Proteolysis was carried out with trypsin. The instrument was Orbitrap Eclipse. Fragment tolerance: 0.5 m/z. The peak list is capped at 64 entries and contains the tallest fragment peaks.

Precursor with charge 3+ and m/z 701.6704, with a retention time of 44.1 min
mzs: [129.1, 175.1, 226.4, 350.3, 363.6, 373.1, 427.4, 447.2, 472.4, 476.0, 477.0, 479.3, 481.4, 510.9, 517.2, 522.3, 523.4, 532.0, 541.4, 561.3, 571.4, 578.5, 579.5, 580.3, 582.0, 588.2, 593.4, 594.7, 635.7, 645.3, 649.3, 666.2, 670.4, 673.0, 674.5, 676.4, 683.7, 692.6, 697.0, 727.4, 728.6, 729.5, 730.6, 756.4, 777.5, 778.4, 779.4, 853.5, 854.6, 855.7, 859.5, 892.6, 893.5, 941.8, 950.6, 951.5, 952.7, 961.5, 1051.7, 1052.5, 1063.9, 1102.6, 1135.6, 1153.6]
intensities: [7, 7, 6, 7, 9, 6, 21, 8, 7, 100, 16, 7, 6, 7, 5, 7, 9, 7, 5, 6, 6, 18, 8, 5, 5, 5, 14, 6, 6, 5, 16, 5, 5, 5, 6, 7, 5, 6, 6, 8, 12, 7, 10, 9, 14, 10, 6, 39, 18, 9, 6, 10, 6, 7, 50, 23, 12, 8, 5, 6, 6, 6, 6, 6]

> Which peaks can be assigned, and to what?
mz,ion
175.1,y1 +R
522.3,y4 +SPY
593.4,y5 +A
756.4,y6 +Y
853.5,y7 +P
427.4,y7(2+)
950.6,y8 +P
476.0,y8(2+)
1051.7,y9 +T
350.3,b3 +LVH
479.3,b4 +E
578.5,b5 +V
649.3,b6 +A
777.5,b7 +Q
892.6,b8 +D
447.2,b8(2+)
1052.5,b9 +C[Carbamidomethyl]
1153.6,b10 +T
674.5,b12(2+) +PP
1135.6,b10-18
579.5,b5 isotope
854.6,y7 isotope
893.5,b8 isotope
951.5,y8 isotope

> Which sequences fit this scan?
LVHEVAQDC[Carbamidomethyl]TPPYASPYR
Estimated probability: 0.99

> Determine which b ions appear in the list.
b3, b4, b5, b6, b7, b8, b9, b10 and b12.

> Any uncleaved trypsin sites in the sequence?
None.

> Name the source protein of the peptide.
Histone H3 centromeric CENH3 (TGME49_225410, S8EXE0), residues 146 to 163.

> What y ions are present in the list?
y1, y4, y5, y6, y7, y8 and y9.